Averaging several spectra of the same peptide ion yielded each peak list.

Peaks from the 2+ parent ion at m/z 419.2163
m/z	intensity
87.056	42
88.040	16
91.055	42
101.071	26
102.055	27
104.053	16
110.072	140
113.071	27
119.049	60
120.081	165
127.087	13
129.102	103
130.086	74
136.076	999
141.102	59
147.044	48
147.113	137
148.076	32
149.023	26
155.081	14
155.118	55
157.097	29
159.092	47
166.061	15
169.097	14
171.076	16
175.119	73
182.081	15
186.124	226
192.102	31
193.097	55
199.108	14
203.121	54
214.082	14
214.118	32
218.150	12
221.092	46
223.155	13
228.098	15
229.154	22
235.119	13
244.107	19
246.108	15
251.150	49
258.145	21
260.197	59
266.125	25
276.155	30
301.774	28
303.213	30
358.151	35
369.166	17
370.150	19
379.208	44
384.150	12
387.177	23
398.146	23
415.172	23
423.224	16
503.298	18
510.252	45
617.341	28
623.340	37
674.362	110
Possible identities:
1. YGNGWIK 99%
Bonds covered: 5 of 6 | Protein: Sensor histidine kinase EnvZ (envZ, P0AEJ4) | Residues: 351-357 | Protein's organism: Escherichia coli | Residues the ladder does not order: G4-W5
Marked peaks: 147.113 = y1, 260.197 = y2, 503.298 = y4, 617.341 = y5, 674.362 = y6, 221.092 = b2, 129.102 = y1-18, 130.086 = y1-17, 193.097 = a2, 244.107 = internal-GW, 358.151 = internal-NGW, 415.172 = internal-GNGW, 87.056 = Imm-N, 136.076 = Imm-Y, 159.092 = Imm-W

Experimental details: This sample is of Escherichia coli origin. Frag. method: HCD.